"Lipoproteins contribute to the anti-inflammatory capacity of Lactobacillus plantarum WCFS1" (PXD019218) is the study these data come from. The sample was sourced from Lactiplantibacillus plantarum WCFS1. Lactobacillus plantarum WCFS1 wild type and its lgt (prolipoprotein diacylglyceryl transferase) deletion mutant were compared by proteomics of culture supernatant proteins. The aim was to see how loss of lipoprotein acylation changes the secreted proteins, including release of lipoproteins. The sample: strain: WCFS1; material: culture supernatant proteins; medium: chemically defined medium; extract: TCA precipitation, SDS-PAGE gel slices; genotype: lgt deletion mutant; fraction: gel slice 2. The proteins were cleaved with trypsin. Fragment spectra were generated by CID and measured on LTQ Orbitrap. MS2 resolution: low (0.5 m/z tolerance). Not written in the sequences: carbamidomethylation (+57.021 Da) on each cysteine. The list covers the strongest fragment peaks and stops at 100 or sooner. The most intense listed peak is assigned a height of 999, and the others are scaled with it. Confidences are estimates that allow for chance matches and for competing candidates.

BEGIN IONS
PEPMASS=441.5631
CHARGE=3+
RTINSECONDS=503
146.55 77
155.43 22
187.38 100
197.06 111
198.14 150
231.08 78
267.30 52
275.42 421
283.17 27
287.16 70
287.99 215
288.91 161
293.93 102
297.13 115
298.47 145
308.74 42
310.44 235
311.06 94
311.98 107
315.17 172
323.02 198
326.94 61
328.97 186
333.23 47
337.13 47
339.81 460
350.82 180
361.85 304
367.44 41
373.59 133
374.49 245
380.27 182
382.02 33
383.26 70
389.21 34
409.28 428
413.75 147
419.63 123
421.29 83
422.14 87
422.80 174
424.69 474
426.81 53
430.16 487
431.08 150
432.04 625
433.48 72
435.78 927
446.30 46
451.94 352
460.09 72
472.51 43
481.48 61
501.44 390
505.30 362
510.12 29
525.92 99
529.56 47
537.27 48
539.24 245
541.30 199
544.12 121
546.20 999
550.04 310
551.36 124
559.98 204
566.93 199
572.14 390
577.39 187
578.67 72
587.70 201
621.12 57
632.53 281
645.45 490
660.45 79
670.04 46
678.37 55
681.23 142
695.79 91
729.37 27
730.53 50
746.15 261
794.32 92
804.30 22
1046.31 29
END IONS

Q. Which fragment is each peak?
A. 323.02 is y_6^2+, 339.81 is b_6^2+, 373.59 is y_7^2+, 380.27 is b_7-H2O^2+, 389.21 is b_7^2+, 421.29 is y_8-H2O^2+, 430.16 is y_8^2+, 432.04 is y_4, 435.78 is p-H2O^3+, 546.20 is y_5, 551.36 is b_10-H2O^2+, 577.39 is b_5, 645.45 is y_6, 678.37 is b_6, 746.15 is y_7

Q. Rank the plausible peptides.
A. TKM[Oxidation]SITVNNNGK
Probability: 0.95

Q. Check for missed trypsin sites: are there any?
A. Number missed: 1, directly after K2.

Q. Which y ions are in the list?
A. y4, y5, y6, y7 and y8.

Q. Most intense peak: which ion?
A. At m/z 546.20 the ion is y_5, which denotes the last 5 residues (NNNGK), charge 1+.